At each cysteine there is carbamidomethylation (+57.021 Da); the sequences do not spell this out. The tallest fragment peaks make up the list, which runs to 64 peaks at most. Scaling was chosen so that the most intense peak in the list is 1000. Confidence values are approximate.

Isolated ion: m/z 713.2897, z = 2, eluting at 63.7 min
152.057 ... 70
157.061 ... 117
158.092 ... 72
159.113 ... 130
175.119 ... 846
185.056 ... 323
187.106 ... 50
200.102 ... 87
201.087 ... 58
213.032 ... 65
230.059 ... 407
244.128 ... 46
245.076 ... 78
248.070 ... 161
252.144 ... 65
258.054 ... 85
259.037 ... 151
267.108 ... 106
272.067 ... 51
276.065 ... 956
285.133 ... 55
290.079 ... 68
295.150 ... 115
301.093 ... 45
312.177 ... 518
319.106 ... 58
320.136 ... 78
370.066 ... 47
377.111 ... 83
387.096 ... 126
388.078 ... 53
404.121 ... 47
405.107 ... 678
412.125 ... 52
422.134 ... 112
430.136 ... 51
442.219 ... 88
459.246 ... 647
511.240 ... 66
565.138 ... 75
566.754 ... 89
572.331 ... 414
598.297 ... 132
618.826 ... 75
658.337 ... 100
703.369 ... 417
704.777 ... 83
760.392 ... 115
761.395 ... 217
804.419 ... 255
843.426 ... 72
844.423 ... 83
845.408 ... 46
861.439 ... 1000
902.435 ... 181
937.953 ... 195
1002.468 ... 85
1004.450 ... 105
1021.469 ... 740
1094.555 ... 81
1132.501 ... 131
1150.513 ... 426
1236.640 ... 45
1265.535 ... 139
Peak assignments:
* 175.119 = y1
* 312.177 = y2
* 459.246 = y3
* 572.331 = y4
* 703.369 = y5
* 804.419 = y6
* 861.439 = y7
* 1021.469 = y8
* 511.240 = y8 2+
* 1150.513 = y9
* 1265.535 = y10
* 276.065 = b2
* 405.107 = b3
* 565.138 = b4
* 158.092 = y1-NH3
* 295.150 = y2-NH3
* 442.219 = y3-NH3
* 843.426 = y7-H2O
* 1004.450 = y8-NH3
* 1132.501 = y9-H2O
* 566.754 = y9-H2O 2+
* 258.054 = b2-H2O
* 387.096 = b3-H2O
* 248.070 = a2
* 377.111 = a3
* 704.777 = prec-NH3 2+
* 245.076 = internal DE
* 285.133 = internal FH
* 290.079 = internal EC
* 319.106 = internal CGT
Matches: {"CDECGTMLFHR": "99%"}
Chemical formula: C57H88N18O19S3 | Monoisotopic mass: 1424.5635 Da | Precursor mass error: +0.9 ppm | Share of listed intensity explained: 71% | Bond coverage: 10 of 10 | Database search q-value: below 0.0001 | Protein: Acetyl-coenzyme A carboxylase carboxyl transferase subunit beta (accD, Q5LLV4) | Protein's organism: Ruegeria pomeroyi | Neutral mass: 1424.565 Da

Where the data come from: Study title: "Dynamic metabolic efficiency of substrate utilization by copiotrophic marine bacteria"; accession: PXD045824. The study's record names Alteromonas macleodii and Ruegeria pomeroyi DSS-3. Experimental condition: strain: DSS-3; material: cells; medium: glucose + acetate. Proteins were proteolysed with trypsin. Recorded on Orbitrap Fusion.